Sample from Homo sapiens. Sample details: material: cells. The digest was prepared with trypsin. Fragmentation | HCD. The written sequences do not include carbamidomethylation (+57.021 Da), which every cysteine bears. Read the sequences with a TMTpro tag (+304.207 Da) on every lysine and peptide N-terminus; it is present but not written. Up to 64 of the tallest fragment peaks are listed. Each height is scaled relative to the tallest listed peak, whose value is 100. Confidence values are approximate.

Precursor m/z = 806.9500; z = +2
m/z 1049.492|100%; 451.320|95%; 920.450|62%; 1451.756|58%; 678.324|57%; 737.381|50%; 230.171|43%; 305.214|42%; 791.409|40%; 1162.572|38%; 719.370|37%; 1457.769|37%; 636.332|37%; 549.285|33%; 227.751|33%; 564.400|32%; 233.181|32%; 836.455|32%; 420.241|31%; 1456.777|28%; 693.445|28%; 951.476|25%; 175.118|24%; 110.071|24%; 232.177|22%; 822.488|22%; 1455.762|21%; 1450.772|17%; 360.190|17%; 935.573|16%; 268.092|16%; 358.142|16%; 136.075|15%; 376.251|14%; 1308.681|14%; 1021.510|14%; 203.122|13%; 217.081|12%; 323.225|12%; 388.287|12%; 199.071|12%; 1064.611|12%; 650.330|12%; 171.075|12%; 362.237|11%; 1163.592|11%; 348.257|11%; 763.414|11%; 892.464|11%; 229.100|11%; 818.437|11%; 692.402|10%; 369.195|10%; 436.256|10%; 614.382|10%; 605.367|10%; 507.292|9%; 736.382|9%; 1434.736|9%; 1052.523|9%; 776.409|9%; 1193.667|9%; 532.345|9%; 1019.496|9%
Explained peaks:
451.320  y1
564.400  y2
693.445  y3
822.488  y4
935.573  y5
1064.611  y6
1193.667  y7
420.241  b1
549.285  b2
678.324  b3
791.409  b4
920.450  b5
1049.492  b6
1162.572  b7
650.330  a3
763.414  a4
305.214  cleaved tag
Putative peptide: DEELEEIK
Reliability: high
Other candidates: none
Modifications: only the fixed ones
Calculated mass: 1611.8853 Da
Share of listed intensity explained: 42%
Bonds covered: 7 of 7
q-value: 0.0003
Source protein: Calcineurin B homologous protein 1 (CHP1, Q99653)
Protein's organism: Homo sapiens
Neutral mass: 1611.885 Da
Order not fixed by the main ion series: none